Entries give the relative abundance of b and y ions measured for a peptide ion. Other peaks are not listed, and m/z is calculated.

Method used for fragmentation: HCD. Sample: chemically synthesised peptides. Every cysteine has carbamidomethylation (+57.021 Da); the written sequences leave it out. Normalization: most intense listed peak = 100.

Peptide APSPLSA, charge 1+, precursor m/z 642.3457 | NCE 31
169.097 19 b2
177.087 10 y2
256.129 17 b3
290.171 11 y3
353.182 19 b4
387.224 100 y4
466.266 27 b5
474.256 17 y5
571.309 16 y6

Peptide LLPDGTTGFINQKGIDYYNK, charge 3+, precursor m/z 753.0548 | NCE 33
147.113 34 y1
227.175 39 b2
261.156 94 y2
408.200 4 y6++
424.219 46 y3
500.759 6 y8++
587.282 75 y4
621.809 16 y10++
678.351 53 y11++
702.309 37 y5
751.886 6 y12++
780.396 23 y13++
830.920 36 y14++
872.415 100 y7
881.444 5 y15++
909.955 69 y16++
967.468 63 y17++
1000.510 38 y8
1015.995 48 y18++
1128.568 7 y9
1242.611 40 y10
1355.695 18 y11

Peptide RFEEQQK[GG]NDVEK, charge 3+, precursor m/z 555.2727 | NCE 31
147.113 52 y1
276.155 33 y2
281.635 3 b4++
304.177 17 b2
345.664 13 b5++
375.224 31 y3
409.693 3 b6++
423.719 12 y6++
433.219 48 b3
487.749 7 y7++
490.251 28 y4
530.762 17 b7++
551.778 3 y8++
562.262 94 b4
587.784 5 b8++
604.294 100 y5
616.299 2 y9++
645.297 18 b9++
690.321 73 b5
694.831 7 b10++
759.353 9 b11++
818.379 47 b6
846.432 51 y6
974.490 14 y7
1060.517 3 b7

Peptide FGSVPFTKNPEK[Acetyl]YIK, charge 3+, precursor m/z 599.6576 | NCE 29
147.113 7 y1
205.097 12 b2
260.197 3 y2
292.129 13 b3
410.234 4 y6++
423.260 2 y3
531.303 2 y8++
581.827 6 y9++
593.366 2 y4
655.361 5 y10++
703.888 100 y11++
753.422 5 y12++
796.938 9 y13++
819.461 17 y6
825.448 21 y14++
825.930 8 b14++
933.504 13 y7
1061.599 4 y8
1162.647 5 y9
1309.715 2 y10
1406.768 2 y11

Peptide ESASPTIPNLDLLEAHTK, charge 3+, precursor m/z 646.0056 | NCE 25
217.082 5 b2
248.160 2 y2
288.119 3 b3
375.151 5 b4
385.219 1 y3
406.237 1 y7++
456.257 3 y4
585.299 5 y5
625.841 48 y11++
682.383 11 y12++
686.336 3 b7
698.383 6 y6
732.906 4 y13++
781.433 100 y14++
811.467 4 y7
824.949 14 y15++
860.467 5 y16++
926.494 5 y8
1039.578 2 y9
1153.621 1 y10
1250.674 22 y11